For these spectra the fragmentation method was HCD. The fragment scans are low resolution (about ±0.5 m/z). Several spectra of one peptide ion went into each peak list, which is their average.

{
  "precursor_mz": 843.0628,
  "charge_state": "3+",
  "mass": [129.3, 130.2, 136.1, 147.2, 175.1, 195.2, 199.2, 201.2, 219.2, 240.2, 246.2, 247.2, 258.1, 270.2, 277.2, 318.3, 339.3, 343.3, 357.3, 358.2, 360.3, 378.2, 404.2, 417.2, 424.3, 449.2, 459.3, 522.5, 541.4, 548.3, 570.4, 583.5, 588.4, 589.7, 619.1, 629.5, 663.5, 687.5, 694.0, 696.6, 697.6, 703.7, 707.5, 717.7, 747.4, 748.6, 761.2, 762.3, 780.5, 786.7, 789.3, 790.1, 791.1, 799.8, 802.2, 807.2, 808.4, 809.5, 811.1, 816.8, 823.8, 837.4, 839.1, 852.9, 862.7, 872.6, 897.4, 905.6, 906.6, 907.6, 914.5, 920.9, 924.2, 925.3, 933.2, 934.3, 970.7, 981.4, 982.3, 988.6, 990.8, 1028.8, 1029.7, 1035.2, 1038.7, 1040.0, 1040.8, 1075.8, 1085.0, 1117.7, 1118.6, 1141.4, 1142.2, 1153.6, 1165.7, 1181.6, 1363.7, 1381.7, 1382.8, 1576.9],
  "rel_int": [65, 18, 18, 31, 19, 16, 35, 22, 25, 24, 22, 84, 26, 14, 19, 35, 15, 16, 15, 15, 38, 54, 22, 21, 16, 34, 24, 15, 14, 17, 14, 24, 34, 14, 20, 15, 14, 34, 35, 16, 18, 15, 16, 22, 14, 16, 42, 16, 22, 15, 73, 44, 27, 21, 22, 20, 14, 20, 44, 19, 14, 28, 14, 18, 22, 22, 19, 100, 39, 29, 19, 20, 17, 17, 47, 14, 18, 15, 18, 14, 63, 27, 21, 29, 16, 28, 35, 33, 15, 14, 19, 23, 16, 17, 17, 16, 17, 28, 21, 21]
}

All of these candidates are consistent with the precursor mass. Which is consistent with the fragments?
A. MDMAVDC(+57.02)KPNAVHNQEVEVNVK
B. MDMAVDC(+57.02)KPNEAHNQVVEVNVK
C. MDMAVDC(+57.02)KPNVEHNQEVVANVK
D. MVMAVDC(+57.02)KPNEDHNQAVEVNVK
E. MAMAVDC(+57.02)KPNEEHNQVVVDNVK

(B)
Count of matched b and y ions: 24 for A, 30 for B, 18 for C, 13 for D and 9 for E.

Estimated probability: 99%
Annotated peaks:
- 147.2: y1 +K
- 246.2: y2 +V
- 360.3: y3 +N
- 459.3: y4 +V
- 588.4: y5 +E
- 687.5: y6 +V
- 786.7: y7 +V
- 914.5: y8 +Q
- 1028.8: y9 +N
- 1165.7: y10 +H
- 583.5: y10²⁺
- 619.1: y11²⁺ +A
- 1576.9: y14 +PNE
- 789.3: y14²⁺
- 933.2: y16²⁺ +C(+57.02)K
- 990.8: y17²⁺ +D
- 1040.0: y18²⁺ +V
- 694.0: y18³⁺
- 1075.8: y19²⁺ +A
- 761.2: y20³⁺ +M
- 799.8: y21³⁺ +D
- 247.2: b2 +MD
- 378.2: b3 +M
- 449.2: b4 +A
- 548.3: b5 +V
- 663.5: b6 +D
- 920.9: b16²⁺
- 970.7: b17²⁺ +V
- 1035.2: b18²⁺ +E
- 343.3: y3-NH3
- 570.4: y5-H2O
- 219.2: a2
- 1141.4: y20²⁺ or b20²⁺
- 837.4: prec-H2O³⁺
- 1029.7: y9 iso1